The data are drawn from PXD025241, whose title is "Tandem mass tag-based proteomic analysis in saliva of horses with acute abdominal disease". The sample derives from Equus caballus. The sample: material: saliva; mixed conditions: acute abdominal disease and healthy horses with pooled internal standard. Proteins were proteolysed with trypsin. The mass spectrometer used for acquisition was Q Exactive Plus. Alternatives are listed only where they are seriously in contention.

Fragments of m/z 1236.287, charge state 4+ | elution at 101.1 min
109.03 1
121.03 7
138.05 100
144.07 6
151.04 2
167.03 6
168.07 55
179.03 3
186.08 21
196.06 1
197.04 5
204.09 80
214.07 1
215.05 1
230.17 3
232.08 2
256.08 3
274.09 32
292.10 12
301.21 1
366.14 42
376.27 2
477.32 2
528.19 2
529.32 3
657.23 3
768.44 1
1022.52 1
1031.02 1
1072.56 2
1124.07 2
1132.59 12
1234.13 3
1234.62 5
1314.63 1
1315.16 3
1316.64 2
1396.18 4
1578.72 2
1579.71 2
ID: [TMT6plex]-ALDNSSLYAEYQTK[TMT6plex] carrying about 2880 Da of N-glycan of unsettled composition, taking the precursor as the M+1 isotope peak [90%]
Measured neutral mass: 4941.119 Da
Peak assignments: ox HexNAc fragment (138.05), ox HexNAc fragment (144.07), ox HexNAc-2H2O (168.07), ox HexNAc-H2O (186.08), ox HexNAc (204.09), cleaved tag (230.17), b1 (301.21), ox HexHexNAc (366.14), y1 (376.27), y2 (477.32), ox Hex2HexNAc (528.19), b3 (529.32), y4 (768.44), Y1 2+ (1132.59), Y2 2+ (1234.13), Y2 2+ M+1 (1234.62), Y4 2+ (1396.18)